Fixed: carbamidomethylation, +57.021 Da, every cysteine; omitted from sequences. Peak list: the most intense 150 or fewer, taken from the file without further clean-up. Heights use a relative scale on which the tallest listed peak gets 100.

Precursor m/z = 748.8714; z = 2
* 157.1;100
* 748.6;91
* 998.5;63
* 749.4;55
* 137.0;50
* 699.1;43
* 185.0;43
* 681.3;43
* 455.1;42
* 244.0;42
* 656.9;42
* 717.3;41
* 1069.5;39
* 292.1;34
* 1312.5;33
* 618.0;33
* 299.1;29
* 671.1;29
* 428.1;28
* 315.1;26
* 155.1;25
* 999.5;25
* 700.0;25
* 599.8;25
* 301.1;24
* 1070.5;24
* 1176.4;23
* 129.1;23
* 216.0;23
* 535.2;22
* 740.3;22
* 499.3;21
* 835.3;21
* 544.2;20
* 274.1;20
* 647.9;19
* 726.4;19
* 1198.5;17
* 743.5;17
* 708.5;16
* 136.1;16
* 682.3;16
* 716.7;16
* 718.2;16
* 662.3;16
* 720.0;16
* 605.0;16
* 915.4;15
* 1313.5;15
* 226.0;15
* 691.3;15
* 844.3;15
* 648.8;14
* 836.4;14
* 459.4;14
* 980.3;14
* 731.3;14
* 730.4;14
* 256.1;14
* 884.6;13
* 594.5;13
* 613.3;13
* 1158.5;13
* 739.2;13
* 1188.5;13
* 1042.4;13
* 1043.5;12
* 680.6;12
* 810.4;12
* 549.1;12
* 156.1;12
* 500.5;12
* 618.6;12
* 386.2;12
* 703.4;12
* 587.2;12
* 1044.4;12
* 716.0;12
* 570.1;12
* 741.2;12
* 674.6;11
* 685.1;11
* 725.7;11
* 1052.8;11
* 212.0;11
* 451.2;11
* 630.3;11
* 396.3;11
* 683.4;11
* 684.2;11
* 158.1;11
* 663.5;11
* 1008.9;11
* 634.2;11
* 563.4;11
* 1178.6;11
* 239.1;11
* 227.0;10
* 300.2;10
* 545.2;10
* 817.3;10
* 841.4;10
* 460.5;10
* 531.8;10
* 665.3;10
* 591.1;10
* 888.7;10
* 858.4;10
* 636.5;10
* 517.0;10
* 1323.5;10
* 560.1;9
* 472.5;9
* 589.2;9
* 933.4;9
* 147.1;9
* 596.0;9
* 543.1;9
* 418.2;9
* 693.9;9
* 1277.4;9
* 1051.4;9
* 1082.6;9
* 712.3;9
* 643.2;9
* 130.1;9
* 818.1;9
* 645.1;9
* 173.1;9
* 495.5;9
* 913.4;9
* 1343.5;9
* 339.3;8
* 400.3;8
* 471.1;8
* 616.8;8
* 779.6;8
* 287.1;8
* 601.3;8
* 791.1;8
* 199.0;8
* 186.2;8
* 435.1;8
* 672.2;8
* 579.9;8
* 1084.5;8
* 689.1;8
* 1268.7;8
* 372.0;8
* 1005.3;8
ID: AINEAYK(+8.01)EDYHK(+8.01)
Assignment confidence: firm, 99%
Also possible: none in contention
Modifications: a heavy SILAC label on K7 and a heavy SILAC label on K12
Elemental formula: C54[13C]12H97N13[15N]4O22
Precursor neutral mass: 1495.728 Da
Order taken from the database: A1-I2
Peak annotations: 157.1 a2, 998.5 y7, 137.0 y1-H2O, 699.1 y5, 185.0 b2, 681.3 y5-H2O, 455.1 y3, 656.9 y10 2+, 1069.5 y8, 292.1 y2, 1312.5 y10, 299.1 b3, 428.1 b4, 155.1 y1, 999.5 y7 iso1, 700.0 y5 iso1, 1070.5 y8 iso1, 835.3 y6, 274.1 y2-H2O, 1198.5 y9, 136.1 imm. Y, 662.3 b6, 1313.5 y10 iso1, 836.4 y6 iso1, 1188.5 b10-NH3, 1042.4 b9, 570.1 y4, 1051.4 y8-H2O

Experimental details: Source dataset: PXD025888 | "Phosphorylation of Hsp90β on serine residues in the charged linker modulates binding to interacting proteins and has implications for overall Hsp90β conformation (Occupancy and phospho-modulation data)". Sample from Homo sapiens. Spectra were acquired on Orbitrap Fusion. MS2 resolution: low (0.5 m/z tolerance).